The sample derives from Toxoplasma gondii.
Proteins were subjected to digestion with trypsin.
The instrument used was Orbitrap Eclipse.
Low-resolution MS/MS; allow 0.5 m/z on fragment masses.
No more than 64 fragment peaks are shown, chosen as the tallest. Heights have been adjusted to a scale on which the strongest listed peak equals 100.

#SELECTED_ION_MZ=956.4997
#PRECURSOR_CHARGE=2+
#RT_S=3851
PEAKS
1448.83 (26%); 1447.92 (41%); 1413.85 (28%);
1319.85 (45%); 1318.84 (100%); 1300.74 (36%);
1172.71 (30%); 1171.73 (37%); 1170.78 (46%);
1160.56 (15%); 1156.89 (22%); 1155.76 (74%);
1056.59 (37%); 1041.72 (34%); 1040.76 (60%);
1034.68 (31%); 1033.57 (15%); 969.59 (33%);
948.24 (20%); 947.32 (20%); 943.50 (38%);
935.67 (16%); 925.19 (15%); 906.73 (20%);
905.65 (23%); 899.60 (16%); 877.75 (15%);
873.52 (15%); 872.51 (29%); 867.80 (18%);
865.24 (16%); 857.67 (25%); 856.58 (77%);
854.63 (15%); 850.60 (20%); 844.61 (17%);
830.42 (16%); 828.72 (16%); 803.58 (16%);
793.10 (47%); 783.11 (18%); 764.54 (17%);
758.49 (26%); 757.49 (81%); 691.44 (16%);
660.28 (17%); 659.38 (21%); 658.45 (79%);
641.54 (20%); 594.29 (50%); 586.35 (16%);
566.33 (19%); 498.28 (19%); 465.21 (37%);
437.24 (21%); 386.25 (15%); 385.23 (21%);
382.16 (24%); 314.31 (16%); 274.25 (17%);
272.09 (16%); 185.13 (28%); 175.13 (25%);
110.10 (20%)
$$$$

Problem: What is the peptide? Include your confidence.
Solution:
  VIDHEYDAIVVGAGGAGLR, near certain, 99%

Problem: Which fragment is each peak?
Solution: 175.13 -> y1, 658.45 -> y8, 856.58 -> y10, 969.59 -> y11, 1040.76 -> y12, 1155.76 -> y13, 1318.84 -> y14, 1447.92 -> y15, 793.10 -> y16^2, 850.60 -> y17^2, 465.21 -> b4, 594.29 -> b5, 872.51 -> b7, 943.50 -> b8, 1056.59 -> b9, 185.13 -> a2, 437.24 -> a4, 566.33 -> a5, 757.49 -> y9 or b6, 110.10 -> imm H, 659.38 -> y8 M+1, 857.67 -> y10 M+1, 873.52 -> b7 M+1, 1041.72 -> y12 M+1, 1156.89 -> y13 M+1, 1319.85 -> y14 M+1, 1448.83 -> y15 M+1

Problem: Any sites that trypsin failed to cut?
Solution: Missed sites: 0.

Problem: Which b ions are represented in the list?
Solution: b4, b5, b7, b8 and b9.

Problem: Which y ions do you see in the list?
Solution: y1, y8, y10, y11, y12, y13, y14, y15, y16 and y17.

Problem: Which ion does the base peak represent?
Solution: m/z 1318.84 is due to y14, that is, the last 14 residues (YDAIVVGAGGAGLR), charge 1+.